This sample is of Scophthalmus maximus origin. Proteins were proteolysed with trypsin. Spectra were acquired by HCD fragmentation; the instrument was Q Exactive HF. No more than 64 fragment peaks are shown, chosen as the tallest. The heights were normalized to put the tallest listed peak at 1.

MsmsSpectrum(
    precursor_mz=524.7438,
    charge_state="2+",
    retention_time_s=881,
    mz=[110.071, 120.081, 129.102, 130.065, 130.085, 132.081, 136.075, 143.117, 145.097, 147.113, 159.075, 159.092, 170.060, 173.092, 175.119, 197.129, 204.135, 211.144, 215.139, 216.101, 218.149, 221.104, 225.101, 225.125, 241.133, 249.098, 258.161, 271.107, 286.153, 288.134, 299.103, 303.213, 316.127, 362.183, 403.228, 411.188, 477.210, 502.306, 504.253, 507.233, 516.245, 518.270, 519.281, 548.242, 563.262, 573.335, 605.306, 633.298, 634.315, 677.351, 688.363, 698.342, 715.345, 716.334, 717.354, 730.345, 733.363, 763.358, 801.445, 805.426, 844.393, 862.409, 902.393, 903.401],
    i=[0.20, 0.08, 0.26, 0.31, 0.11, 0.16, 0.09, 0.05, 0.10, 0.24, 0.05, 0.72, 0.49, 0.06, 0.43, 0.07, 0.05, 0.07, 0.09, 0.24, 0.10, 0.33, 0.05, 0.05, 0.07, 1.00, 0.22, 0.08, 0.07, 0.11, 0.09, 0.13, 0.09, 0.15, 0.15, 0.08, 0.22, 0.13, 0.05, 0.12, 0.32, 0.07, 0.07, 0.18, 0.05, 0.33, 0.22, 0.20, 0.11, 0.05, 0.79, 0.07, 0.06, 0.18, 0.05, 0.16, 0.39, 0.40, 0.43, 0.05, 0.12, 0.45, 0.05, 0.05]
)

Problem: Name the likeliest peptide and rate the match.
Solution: WEQSNWAK
ID confidence: 99%

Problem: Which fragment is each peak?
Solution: 129.10 = y1-H2O | 130.09 = y1-NH3 | 147.11 = y1 | 159.09 = W immonium | 218.15 = y2 | 288.13 = a2 | 316.13 = b2 | 518.27 = y4 | 605.31 = y5 | 715.35 = y6-H2O | 716.33 = y6-NH3 | 733.36 = y6 | 844.39 = y7-H2O | 862.41 = y7 | 902.39 = b7 | 903.40 = b7 M+1

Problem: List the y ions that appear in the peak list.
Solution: y1, y2, y4, y5, y6 and y7.

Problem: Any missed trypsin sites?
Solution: No site was missed.

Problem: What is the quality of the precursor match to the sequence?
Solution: We calculate m/z 524.7460, so the error is -4.1 ppm.

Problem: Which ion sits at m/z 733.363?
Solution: m/z 733.363 is y6: the last 6 residues (QSNWAK), charge 1+.